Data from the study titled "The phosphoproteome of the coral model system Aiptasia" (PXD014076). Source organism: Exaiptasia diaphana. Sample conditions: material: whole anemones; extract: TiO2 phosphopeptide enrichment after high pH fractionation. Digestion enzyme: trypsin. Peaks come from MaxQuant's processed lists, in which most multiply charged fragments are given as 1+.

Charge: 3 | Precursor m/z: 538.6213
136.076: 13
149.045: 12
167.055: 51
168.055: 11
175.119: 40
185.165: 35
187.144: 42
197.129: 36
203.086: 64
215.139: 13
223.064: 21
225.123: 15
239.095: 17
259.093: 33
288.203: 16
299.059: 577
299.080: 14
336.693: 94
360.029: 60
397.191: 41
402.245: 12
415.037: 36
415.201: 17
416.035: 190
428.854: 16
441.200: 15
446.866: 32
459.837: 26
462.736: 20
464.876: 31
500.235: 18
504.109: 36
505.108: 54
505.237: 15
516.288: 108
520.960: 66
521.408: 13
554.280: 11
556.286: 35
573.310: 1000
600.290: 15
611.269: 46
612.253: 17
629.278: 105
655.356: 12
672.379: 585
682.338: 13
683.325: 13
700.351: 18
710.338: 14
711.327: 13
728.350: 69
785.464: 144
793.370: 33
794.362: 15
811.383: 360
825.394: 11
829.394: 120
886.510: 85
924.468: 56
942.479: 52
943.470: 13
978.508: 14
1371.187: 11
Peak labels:
175.119 → y1
187.144 → int(TL-CO)
197.129 → int(TL-H2O)
215.139 → int(TL)
225.123 → b2-NH3
259.093 → int(EE)
288.203 → y2
336.693 → y6++
402.245 → y3
500.235 → b4
516.288 → y4
556.286 → y5-NH3
573.310 → y5
611.269 → b5-H2O
612.253 → b5-NH3
629.278 → b5
655.356 → y6-NH3
672.379 → y6
700.351 → a6
710.338 → b6-H2O
711.327 → b6-NH3
728.350 → b6
785.464 → y7
811.383 → b7-H2O
829.394 → b7
886.510 → y8
924.468 → b8-H2O
942.479 → b8
Call: QLEEEVTLVGNNLR (prob. 99%)
Elemental formula: C68H116N20O25 | Calculated monoisotopic mass: 1612.8420 Da | Precursor mass error: +0.0 ppm | Protein's organism: Exaiptasia diaphana | Precursor neutral mass: 1612.842 Da | Stretches of unproven order: Q1-E4